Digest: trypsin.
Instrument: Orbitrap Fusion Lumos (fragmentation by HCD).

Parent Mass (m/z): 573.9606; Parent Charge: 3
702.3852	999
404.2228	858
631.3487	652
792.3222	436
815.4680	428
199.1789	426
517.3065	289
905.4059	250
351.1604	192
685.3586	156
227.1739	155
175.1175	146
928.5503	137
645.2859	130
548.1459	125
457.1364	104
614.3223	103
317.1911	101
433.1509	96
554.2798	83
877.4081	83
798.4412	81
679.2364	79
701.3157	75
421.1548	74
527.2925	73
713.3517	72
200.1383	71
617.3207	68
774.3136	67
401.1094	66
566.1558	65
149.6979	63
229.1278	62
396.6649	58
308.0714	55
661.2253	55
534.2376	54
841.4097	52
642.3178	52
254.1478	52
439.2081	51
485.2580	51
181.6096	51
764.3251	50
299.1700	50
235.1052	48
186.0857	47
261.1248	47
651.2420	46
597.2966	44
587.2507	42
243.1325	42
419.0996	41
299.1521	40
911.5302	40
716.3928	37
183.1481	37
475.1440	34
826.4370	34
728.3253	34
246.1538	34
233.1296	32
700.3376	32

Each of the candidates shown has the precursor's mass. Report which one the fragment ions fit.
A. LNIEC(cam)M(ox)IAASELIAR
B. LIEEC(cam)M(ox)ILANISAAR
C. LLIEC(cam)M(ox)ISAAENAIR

Select B (LIEEC(cam)M(ox)ILANISAAR). Matched b and y fragment ions: 2 for A, 14 for B and 2 for C.

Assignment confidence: almost certain, 99%
Assignments: y1 175.1175; internal AN 186.0857; a2 199.1789; b2 227.1739; y2-17 229.1278; internal M(ox)I-28 233.1296; internal IE 243.1325; y2 246.1538; internal M(ox)I 261.1248; internal LAN 299.1700; internal C(cam)M(ox) 308.0714; y3 317.1911; y4 404.2228; internal C(cam)M(ox)I 421.1548; b4 485.2580; y5 517.3065; internal C(cam)M(ox)IL 534.2376; internal EEC(cam)M(ox) 566.1558; y6-17 614.3223; y6 631.3487; b5 645.2859; y7-17 685.3586; y7 702.3852; b6-64 728.3253; a6 764.3251; b6-18 774.3136; b6 792.3222; y8-17 798.4412; y8 815.4680; b7-64 841.4097; a7 877.4081; b7 905.4059; y9-17 911.5302; y9 928.5503